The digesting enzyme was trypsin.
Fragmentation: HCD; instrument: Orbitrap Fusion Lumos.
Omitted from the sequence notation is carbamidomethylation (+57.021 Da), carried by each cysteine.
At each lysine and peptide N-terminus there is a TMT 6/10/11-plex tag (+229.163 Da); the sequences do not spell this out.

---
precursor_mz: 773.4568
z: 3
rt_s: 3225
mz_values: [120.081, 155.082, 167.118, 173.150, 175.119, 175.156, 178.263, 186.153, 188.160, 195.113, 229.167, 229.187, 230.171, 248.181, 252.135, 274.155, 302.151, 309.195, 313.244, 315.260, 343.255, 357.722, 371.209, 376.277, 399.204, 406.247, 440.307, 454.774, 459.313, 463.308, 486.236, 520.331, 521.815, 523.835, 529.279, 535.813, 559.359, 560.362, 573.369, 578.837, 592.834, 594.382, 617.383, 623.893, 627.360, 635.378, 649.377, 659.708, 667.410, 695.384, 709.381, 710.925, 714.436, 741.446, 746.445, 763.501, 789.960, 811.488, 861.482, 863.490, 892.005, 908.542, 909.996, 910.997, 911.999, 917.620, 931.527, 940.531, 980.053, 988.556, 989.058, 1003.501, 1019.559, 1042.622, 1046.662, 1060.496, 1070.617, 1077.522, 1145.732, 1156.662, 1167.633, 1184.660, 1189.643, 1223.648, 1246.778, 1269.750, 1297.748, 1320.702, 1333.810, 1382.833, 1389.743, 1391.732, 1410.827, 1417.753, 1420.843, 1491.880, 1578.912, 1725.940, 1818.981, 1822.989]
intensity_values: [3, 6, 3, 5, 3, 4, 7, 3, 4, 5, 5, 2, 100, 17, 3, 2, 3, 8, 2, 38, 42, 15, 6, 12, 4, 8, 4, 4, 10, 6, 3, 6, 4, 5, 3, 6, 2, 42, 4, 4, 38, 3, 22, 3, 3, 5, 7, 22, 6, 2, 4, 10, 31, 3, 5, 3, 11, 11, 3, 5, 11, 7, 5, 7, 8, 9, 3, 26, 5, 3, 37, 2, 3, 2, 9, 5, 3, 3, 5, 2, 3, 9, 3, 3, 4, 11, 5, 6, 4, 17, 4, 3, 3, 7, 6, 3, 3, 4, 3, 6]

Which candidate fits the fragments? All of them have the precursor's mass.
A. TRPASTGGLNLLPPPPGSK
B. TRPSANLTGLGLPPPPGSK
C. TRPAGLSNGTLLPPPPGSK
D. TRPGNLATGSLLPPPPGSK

A
For the b and y ions, the match counts are 18 for A, 16 for B, 16 for C and 16 for D.

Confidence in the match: 99%
Fragment matches: 230.171 [whole tag], 252.135 [internal PPG], 309.195 [y4++], 357.722 [y5++], 376.277 [y1], 406.247 [y6++], 454.774 [y7++], 463.308 [y2], 520.331 [y3], 535.813 [b9++], 592.834 [b10++], 617.383 [y4], 649.377 [b11++], 714.436 [y5], 811.488 [y6], 908.542 [y7], 1042.622 [a9], 1070.617 [b9], 1156.662 [a10], 1167.633 [b10-NH3], 1184.660 [b10], 1269.750 [a11], 1297.748 [b11], 1382.833 [a12], 1410.827 [b12]
Likely co-fragmented peptide: LPPGFSASSTVEKPSK (3+, m/z 773.79): 440.307 [b2], 560.362 [y3], 594.382 [b4], 741.446 [b5], 917.620 [y4], 1046.662 [y5], 1145.732 [y6], 1246.778 [y7], 1333.810 [y8], 1420.843 [y9], 1491.880 [y10], 1578.912 [y11]